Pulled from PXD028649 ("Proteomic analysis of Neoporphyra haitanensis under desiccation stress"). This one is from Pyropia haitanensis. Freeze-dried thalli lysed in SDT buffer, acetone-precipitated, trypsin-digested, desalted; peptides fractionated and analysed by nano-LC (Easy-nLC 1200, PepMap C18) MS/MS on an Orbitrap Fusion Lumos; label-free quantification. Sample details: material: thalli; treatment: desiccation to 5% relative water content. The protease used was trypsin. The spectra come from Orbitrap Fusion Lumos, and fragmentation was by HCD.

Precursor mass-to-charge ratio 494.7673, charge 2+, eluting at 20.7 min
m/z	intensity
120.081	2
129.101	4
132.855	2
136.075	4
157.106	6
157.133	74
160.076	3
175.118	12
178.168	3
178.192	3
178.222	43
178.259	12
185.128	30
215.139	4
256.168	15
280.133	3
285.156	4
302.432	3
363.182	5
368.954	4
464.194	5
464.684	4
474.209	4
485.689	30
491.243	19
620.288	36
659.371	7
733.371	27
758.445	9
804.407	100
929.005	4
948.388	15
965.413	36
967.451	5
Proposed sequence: AIAIEQGMR
Probability: 99%
Mods: none; Calculated mass: 987.5172 Da; Bonds covered: 6 of 8; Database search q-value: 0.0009; Residues the ladder does not order: A1-I2, G7-M8
Fragment assignments: 157.133 -> a2, 175.118 -> y1, 185.128 -> b2, 256.168 -> b3, 363.182 -> y3, 474.209 -> y4-NH3, 491.243 -> y4, 620.288 -> y5, 733.371 -> y6, 804.407 -> y7